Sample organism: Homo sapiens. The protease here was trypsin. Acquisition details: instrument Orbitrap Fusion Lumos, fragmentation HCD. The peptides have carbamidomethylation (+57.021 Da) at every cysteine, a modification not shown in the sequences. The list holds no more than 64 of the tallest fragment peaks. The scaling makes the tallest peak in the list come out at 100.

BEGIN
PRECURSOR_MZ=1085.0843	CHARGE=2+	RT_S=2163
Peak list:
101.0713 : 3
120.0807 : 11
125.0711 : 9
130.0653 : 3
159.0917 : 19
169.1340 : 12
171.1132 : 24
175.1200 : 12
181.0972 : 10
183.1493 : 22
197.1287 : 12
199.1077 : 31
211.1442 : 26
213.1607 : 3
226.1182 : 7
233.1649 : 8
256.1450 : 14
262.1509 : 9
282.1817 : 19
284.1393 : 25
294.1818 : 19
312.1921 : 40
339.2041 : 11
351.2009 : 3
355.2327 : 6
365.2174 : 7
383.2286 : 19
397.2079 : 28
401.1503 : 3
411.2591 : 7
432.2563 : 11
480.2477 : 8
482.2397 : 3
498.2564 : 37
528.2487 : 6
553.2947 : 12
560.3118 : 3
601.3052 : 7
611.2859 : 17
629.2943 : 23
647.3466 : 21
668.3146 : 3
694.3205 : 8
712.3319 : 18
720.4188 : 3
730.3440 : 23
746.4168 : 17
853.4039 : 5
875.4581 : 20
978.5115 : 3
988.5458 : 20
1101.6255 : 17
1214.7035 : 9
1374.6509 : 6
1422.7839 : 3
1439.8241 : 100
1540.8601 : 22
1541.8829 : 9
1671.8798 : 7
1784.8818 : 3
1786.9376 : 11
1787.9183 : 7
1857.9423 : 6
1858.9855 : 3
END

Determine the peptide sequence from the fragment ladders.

The precursor ion at m/z 1085.0843 carries charge 2+, so its neutral mass is 2168.154 Da.

Here is the y series, read from the C-terminus and starting from water plus a proton (19.018):
y1 175.1200: +156.1022 = R
y2 262.1509: +87.0309 = S
y4 432.2563: +170.1054 = a gap (could be A + V, or G + L/I, in either order)
y5 560.3118: +128.0555 = Q
y6 647.3466: +87.0348 = S
y7 746.4168: +99.0702 = V
y8 875.4581: +129.0413 = E
y9 988.5458: +113.0877 = L/I
y10 1101.6255: +113.0797 = L/I
y11 1214.7035: +113.0780 = L/I
y13 1439.8241: +225.1206 = a gap (could be P + Q, in either order)
y14 1540.8601: +101.0360 = T
y16 1786.9376: +246.0775 = a gap (could be D + M, in either order)
The whole peptide (MH+) lies 382.22 above the last y ion, matching a gap (residues unknown)

b series, read from the N-terminus, beginning at a proton (1.007):
b2 199.1077: +198.1004 = a gap (could be P + T, in either order)
b3 312.1921: +113.0844 = L/I
b4 383.2286: +71.0365 = A
b5 498.2564: +115.0278 = D
b6 629.2943: +131.0379 = M
b7 730.3440: +101.0497 = T

Sequence with mass gaps: [198.1004]LADMT[225.1206]LLLEVSQ[170.1054]SR. L is written for L/I.

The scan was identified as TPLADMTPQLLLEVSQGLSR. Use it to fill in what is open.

TP weighs 198.100, for the gap of 198.1004.
PQ weighs 225.111, for the gap of 225.1206.
GL weighs 170.106, for the gap of 170.1054.
Peptide mass: 2168.151 Da (calculated).

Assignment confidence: very high, 99%
Peak labels: y1 at 175.1200; y2 at 262.1509; y4 at 432.2563; y5 at 560.3118; y6 at 647.3466; y7 at 746.4168; y8 at 875.4581; y9 at 988.5458; y10 at 1101.6255; y11 at 1214.7035; y13 at 1439.8241; y13++ at 720.4188; y14 at 1540.8601; y16 at 1786.9376; b2 at 199.1077; b3 at 312.1921; b4 at 383.2286; b5 at 498.2564; b6 at 629.2943; b7 at 730.3440; y13-NH3 at 1422.7839; b2-H2O at 181.0972; b3-H2O at 294.1818; b4-H2O at 365.2174; b5-H2O at 480.2477; b6-H2O at 611.2859; b7-H2O at 712.3319; a2 at 171.1132; a4 at 355.2327; a6 at 601.3052; internal PL-CO at 183.1493; internal PL at 211.1442; internal PQ at 226.1182; internal PLA at 282.1817; internal PQL at 339.2041; internal PLAD at 397.2079; internal PLADM at 528.2487; immonium Q at 101.0713